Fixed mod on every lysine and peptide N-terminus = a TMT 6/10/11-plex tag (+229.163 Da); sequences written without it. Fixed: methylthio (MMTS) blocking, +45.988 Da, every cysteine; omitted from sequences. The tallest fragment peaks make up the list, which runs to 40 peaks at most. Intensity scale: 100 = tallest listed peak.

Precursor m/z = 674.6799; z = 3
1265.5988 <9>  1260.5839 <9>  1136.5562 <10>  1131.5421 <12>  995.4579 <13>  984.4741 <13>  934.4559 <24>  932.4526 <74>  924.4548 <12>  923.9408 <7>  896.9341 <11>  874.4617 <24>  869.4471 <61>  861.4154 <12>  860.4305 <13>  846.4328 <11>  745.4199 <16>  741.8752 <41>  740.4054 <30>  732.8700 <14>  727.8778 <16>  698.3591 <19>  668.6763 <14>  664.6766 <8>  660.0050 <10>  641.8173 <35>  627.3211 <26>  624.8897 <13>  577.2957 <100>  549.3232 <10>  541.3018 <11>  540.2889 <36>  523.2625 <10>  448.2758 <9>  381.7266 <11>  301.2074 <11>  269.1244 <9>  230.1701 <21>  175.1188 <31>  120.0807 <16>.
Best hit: AFTGREFDELSPS(-h2o)AQR (85%); else none of these (15%)
Precursor error: +0.5 ppm
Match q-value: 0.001
Organism: Mus musculus
Observed mass: 2021.018 Da
Fragment matches: immonium F at 120.0807; y1 at 175.1188; tag ion at 230.1701; S(-h2o)AQ internal at 269.1244; b1 at 301.2074; b5++ at 381.7266; b2 at 448.2758; y5-NH3 at 523.2625; y5 at 540.2889; b3 at 549.3232; b8++ at 577.2957; y6 at 627.3211; b9++ at 641.8173; parent-H2O+++ at 668.6763; b10++ at 698.3591; b11-H2O++ at 732.8700; y7 at 740.4054; b11++ at 741.8752; b5-NH3 at 745.4199; b14++ at 860.4305; y15++ at 861.4154; y8 at 869.4471; b6-NH3 at 874.4617; b15++ at 924.4548; y9 at 984.4741; y10 at 1131.5421; b8-NH3 at 1136.5562; y11 at 1260.5839; b9-NH3 at 1265.5988

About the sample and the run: Sample organism: Mus musculus. Peptides were generated by digestion with trypsin. Analysis was carried out on Orbitrap Fusion Lumos.